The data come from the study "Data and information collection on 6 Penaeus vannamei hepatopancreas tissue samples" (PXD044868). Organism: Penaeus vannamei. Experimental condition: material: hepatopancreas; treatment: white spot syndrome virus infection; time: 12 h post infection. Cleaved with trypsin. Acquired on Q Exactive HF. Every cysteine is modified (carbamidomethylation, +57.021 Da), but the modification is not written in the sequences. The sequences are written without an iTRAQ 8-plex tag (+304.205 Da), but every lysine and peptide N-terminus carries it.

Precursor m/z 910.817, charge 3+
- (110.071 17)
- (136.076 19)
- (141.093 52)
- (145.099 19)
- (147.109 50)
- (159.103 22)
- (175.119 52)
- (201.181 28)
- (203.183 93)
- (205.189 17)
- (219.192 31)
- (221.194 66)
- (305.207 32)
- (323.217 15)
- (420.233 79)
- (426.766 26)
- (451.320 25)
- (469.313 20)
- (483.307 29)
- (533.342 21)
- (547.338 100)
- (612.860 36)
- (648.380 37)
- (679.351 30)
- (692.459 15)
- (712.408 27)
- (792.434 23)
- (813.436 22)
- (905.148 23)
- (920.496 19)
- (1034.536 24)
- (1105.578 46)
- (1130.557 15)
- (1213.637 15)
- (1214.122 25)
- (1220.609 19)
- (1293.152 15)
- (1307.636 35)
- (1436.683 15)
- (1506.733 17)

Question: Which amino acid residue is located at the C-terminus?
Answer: Residue: arginine (R).

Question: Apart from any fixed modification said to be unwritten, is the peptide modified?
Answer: Modifications to report: none.

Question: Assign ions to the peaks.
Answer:
175.119: y1 +R
679.351: y5
792.434: y6 +I
920.496: y7 +Q
1034.536: y8 +N
1105.578: y9 +A
1220.609: y10 +D
1307.636: y11 +S
1506.733: y13 +AQ
420.233: b1 +D
426.766: b2++ +K
483.307: b3++ +L
547.338: b4++ +Q
612.860: b5++ +M
648.380: b6++ +A
712.408: b7++ +Q
813.436: b9++ +SD
905.148: parent-NH3+++
136.076: imm. Y

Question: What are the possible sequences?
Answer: DKLQMAQSDANQINNLYR
Probability: 99%
Competing matches: none

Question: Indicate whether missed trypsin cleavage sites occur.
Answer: Missed cleavage count: 1; located after K2.

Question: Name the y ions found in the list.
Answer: y1, y5, y6, y7, y8, y9, y10, y11 and y13.

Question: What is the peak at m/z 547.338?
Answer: That's b4++ at m/z 547.338, in other words the first 4 residues (DKLQ), charge 2+.

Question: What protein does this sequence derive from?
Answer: Metalloendopeptidase (C7M84_020533, A0A3R7P5D9), residues 234 to 251 (shared; other genes: 1).